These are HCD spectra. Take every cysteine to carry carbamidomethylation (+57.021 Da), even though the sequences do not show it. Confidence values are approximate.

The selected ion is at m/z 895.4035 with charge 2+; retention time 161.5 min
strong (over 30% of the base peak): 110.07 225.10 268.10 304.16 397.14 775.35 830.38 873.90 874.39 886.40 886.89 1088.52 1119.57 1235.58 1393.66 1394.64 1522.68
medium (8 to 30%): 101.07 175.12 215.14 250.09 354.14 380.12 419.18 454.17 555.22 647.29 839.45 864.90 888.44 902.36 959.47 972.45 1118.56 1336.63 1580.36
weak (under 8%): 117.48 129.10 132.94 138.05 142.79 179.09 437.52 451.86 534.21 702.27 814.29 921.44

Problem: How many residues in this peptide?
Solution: 15 residues.

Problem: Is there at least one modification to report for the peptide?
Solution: Yes, record carbamylation on the N-terminus.

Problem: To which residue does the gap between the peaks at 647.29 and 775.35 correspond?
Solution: The gap is 128.06, which matches glutamine (Q), residue mass 128.06.

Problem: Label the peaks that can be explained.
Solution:
175.12  y1
304.16  y2
419.18  y3
534.21  y4
647.29  y5
775.35  y6
888.44  y7
959.47  y8
1088.52  y9
1235.58  y10
1336.63  y11
1393.66  y12
1522.68  y13
830.38  y14++
268.10  b2
397.14  b3
454.17  b4
555.22  b5
902.36  b8
250.09  b2-H2O
886.40  precursor-H2O++
886.89  precursor-NH3++
101.07  imm. Q
110.07  imm. H

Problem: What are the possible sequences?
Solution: (+43.01)-SHEGTFEAIQLDDER
Reliability: almost certain, 99%

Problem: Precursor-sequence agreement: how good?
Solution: Calculation gives m/z 895.4030, hence an error of +0.5 ppm.